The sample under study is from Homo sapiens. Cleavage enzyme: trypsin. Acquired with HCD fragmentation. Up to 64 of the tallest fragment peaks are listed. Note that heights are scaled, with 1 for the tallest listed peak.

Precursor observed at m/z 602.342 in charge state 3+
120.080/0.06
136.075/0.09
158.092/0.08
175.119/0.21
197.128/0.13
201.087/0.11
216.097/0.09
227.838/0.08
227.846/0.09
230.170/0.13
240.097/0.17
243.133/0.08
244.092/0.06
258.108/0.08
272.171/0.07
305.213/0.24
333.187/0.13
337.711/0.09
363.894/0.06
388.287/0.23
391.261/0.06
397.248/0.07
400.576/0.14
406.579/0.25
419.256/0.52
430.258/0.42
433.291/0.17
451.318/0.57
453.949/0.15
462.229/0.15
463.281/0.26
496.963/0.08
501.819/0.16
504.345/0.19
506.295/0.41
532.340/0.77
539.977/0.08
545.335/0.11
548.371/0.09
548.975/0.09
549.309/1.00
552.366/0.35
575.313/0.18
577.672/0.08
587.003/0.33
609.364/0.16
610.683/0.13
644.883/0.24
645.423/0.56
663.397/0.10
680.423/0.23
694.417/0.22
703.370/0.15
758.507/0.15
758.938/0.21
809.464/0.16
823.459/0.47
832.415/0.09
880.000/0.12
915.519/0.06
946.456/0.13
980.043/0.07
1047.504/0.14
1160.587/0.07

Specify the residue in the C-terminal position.
R = arginine.

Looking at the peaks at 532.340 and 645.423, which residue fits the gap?
A gap of 113.083 fits leucine or isoleucine (L/I), residue mass 113.084.

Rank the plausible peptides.
[TMTpro]-NILLTNEQLESAR
Posterior probability: 99%
Competing matches: -

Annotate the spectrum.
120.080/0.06 [unknown]
136.075/0.09 [unknown]
158.092/0.08 [y_1-17]
175.119/0.21 [y_1]
197.128/0.13 [unknown]
201.087/0.11 [unknown]
216.097/0.09 [unknown]
227.838/0.08 [unknown]
227.846/0.09 [unknown]
230.170/0.13 [unknown]
240.097/0.17 [unknown]
243.133/0.08 [unknown]
244.092/0.06 [unknown]
258.108/0.08 [unknown]
272.171/0.07 [unknown]
305.213/0.24 [cleaved tag]
333.187/0.13 [y_3]
337.711/0.09 [unknown]
363.894/0.06 [unknown]
388.287/0.23 [unknown]
391.261/0.06 [a_1]
397.248/0.07 [unknown]
400.576/0.14 [unknown]
406.579/0.25 [unknown]
419.256/0.52 [b_1]
430.258/0.42 [unknown]
433.291/0.17 [unknown]
451.318/0.57 [unknown]
453.949/0.15 [unknown]
462.229/0.15 [y_4]
463.281/0.26 [unknown]
496.963/0.08 [unknown]
501.819/0.16 [unknown]
504.345/0.19 [a_2]
506.295/0.41 [unknown]
532.340/0.77 [b_2]
539.977/0.08 [unknown]
545.335/0.11 [unknown]
548.371/0.09 [unknown]
548.975/0.09 [unknown]
549.309/1.00 [unknown]
552.366/0.35 [unknown]
575.313/0.18 [y_5]
577.672/0.08 [unknown]
587.003/0.33 [unknown]
609.364/0.16 [unknown]
610.683/0.13 [unknown]
644.883/0.24 [unknown]
645.423/0.56 [b_3]
663.397/0.10 [unknown]
680.423/0.23 [unknown]
694.417/0.22 [unknown]
703.370/0.15 [y_6]
758.507/0.15 [b_4]
758.938/0.21 [unknown]
809.464/0.16 [unknown]
823.459/0.47 [unknown]
832.415/0.09 [y_7]
880.000/0.12 [unknown]
915.519/0.06 [unknown]
946.456/0.13 [y_8]
980.043/0.07 [unknown]
1047.504/0.14 [y_9]
1160.587/0.07 [y_10]

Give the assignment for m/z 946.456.
The peak at m/z 946.456 is assigned to y_8, which represents the last 8 residues (NEQLESAR), charge 1+.

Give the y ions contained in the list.
y1, y3, y4, y5, y6, y7, y8, y9 and y10.

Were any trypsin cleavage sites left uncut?
Zero.

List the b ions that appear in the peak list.
b1, b2, b3 and b4.